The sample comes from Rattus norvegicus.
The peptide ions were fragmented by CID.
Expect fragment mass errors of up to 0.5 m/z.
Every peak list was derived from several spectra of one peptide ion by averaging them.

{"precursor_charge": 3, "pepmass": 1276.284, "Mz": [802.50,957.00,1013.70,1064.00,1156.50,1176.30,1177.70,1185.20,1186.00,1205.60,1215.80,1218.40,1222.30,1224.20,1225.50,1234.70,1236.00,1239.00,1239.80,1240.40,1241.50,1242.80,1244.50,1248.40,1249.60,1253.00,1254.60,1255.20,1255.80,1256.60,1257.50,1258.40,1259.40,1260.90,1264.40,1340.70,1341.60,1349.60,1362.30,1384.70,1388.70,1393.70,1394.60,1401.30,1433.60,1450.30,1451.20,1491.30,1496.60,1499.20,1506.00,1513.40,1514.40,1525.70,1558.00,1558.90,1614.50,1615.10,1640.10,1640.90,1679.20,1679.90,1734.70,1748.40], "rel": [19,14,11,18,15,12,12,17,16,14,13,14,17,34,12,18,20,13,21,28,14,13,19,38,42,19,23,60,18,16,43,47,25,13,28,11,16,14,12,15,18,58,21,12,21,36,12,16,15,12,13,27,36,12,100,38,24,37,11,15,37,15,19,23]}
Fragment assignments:
  802.50 y8
  957.00 y17++
  1013.70 y18++ +L
  1064.00 y19++ +T
  1185.20 y21++ +LE
  1234.70 y22++ +V
  1349.60 y24++ +ET
  1514.40 y27++ +ELS
  1558.00 y28++ +S
  1614.50 y29++ +L
  1679.20 y30++ +E
  1258.40 b12
  1433.60 b26++
  1513.40 b27++ +C(+57.02)
  1640.10 b30++ +PGV
  1259.40 b12 isotope
Ranked matches:
1. VGSVQELSELSETVLETLHDAM(+15.99)HETLC(+57.02)PGVTDVSK | fairly high
Theoretical neutral mass: 3825.8289 Da; Backbone bonds with an ion: 14 of 34; Order not shown by the fragments: V1-Q5, E9-S11, L15-E16, H19-L26, P28-V30, T31-K35